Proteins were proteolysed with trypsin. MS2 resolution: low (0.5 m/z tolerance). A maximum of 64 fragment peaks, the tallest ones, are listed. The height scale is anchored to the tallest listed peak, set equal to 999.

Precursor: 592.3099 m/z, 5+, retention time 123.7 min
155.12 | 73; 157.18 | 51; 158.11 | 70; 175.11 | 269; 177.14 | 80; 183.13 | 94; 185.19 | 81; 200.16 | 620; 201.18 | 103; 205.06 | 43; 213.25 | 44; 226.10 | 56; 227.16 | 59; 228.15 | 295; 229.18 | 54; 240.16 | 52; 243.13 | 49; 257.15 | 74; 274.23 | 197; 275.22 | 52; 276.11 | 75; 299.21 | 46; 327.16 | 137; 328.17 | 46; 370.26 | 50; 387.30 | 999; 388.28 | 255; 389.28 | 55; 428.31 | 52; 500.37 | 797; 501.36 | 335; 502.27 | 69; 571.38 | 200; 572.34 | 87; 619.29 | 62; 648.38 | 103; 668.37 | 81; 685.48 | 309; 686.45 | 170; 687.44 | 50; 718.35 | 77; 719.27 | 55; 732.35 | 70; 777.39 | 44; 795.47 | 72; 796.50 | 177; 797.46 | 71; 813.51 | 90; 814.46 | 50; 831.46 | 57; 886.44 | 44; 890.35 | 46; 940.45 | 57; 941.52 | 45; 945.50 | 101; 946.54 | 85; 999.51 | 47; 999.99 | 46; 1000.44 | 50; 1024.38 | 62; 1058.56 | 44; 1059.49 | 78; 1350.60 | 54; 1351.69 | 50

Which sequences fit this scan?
{"NLVKTNC[Carbamidomethyl]DLYEKLGEYGFQNAILVR": "99%"}

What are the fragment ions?
175.11 [y_1+], 274.23 [y_2+], 387.30 [y_3+], 500.37 [y_4+], 571.38 [y_5+], 685.48 [y_6+], 813.51 [y_7+], 228.15 [b_2+], 327.16 [b_3+], 945.50 [b_8+], 1058.56 [b_9+], 1350.60 [b_11+], 157.18 [y_1-H2O+], 158.11 [y_1-NH3+], 257.15 [y_2-NH3+], 370.26 [y_3-NH3+], 668.37 [y_6-NH3+], 200.16 [a_2+], 299.21 [a_3+], 796.50 [b_13++ or y_7-NH3+], 388.28 [y_3+ iso1], 501.36 [y_4+ iso1], 572.34 [y_5+ iso1], 686.45 [y_6+ iso1], 814.46 [y_7+ iso1], 1351.69 [b_11+ iso1]